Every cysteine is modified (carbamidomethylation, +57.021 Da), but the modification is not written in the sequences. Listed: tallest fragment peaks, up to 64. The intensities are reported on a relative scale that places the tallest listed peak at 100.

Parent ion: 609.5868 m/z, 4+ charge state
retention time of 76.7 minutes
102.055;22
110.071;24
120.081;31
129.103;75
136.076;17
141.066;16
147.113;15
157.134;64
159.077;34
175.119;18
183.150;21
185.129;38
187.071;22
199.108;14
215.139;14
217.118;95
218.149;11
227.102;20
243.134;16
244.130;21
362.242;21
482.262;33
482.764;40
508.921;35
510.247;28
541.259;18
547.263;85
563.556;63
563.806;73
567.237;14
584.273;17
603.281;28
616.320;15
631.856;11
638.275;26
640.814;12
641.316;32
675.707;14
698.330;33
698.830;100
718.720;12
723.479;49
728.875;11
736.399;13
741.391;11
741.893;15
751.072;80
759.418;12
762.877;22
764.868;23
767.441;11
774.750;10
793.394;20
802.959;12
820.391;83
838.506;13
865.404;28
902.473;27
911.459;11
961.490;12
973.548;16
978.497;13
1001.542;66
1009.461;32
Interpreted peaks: 147.113: y1 +K, 218.149: y2 +A, 723.479: y7, 362.242: y7²⁺, 838.506: y8 +D, 631.856: y12²⁺, 767.441: y15²⁺ +ASI, 802.959: y16²⁺ +A, 675.707: y19³⁺ +YEK, 718.720: y20³⁺ +E, 751.072: y21³⁺ +P, 563.556: y21⁴⁺, 774.750: y22³⁺ +A, 185.129: b2 +LA, 902.473: b8, 129.103: y1-H2O, 157.134: a2, 102.055: imm. E, 110.071: imm. H, 136.076: imm. Y, 563.806: y21⁴⁺ iso1
Proposed peptides:
- LAPEYEKAASILSSHDPPVVLAK - 0.99
Modified residues: none
Precursor mass error: +3.0 ppm
Measured neutral mass: 2434.318 Da
Residues the ladder does not order: Y5-K7, A9-I11, L12-H15, P17-L21

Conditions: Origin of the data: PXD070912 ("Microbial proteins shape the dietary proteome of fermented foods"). Sample conditions: material: tempeh; extract: SDS lysate, S-Trap tryptic peptides. The peptides result from digestion with trypsin. Measured on Orbitrap Exploris 480 (HCD).